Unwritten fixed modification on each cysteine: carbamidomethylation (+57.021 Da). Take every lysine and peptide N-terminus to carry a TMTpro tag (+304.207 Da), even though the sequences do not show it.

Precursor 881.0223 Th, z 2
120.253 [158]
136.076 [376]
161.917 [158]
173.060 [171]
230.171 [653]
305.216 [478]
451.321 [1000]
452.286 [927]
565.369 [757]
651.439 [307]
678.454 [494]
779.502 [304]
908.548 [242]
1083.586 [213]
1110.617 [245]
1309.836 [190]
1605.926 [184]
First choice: FILTESDTVK
Est. probability: 99%
Modifications: only the fixed ones; Formula: C68[13C]14H135N13[15N]4O24; Monoisotopic mass: 1760.0217 Da; Error: +4.7 ppm; Share of listed intensity explained: 69%; Organism: Mus musculus; Precursor neutral mass: 1760.030 Da; Stretches of unproven order: S6-D7, T8-V9
Peak identities: 451.321 (y1+); 651.439 (y3+); 1083.586 (y7+); 452.286 (b1+); 565.369 (b2+); 678.454 (b3+); 779.502 (b4+); 908.548 (b5+); 305.216 (whole tag)

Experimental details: Source species: Mus musculus. Conditions of this sample: material: medial prefrontal cortex. Digest: trypsin. Tandem mass spectra were obtained on Orbitrap Fusion Lumos.